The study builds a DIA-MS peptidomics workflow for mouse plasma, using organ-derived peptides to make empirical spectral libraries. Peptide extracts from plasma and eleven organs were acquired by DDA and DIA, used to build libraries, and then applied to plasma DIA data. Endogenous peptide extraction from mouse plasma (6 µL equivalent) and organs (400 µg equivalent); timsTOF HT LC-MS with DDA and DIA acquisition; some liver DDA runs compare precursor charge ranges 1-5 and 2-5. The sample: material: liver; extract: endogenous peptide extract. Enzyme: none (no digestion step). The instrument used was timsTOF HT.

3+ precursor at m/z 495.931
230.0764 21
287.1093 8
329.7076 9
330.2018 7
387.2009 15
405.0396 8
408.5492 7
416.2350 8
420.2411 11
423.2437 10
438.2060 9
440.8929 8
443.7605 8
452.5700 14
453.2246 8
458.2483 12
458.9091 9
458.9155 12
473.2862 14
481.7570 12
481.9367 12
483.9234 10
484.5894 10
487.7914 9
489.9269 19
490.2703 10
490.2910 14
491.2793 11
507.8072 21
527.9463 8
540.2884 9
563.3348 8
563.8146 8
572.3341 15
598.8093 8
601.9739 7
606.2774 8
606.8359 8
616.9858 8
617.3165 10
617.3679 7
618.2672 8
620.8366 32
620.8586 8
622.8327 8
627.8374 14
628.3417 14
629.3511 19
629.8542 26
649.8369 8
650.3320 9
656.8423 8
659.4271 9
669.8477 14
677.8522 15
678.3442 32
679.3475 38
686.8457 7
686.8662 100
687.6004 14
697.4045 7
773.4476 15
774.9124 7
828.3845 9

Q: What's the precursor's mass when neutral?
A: M = (m/z − 1.00728) × 3 = 1484.771 Da.

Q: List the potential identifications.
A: [+42.0106]-ADNEKLDNQRLK
Probability correct: 0.99

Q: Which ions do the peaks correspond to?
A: 329.7076: y5++ | 443.7605: y7++ | 458.2483: y11+++ | 489.9269: precursor-H2O+++ | 507.8072: y8++ | 563.3348: y9-H2O++ | 563.8146: y9-NH3++ | 572.3341: y9++ | 620.8366: y10-NH3++ | 629.3511: y10++ | 629.8542: y10++ isotope | 677.8522: y11-H2O++ | 678.3442: y11-NH3++ | 686.8662: y11++ | 828.3845: b7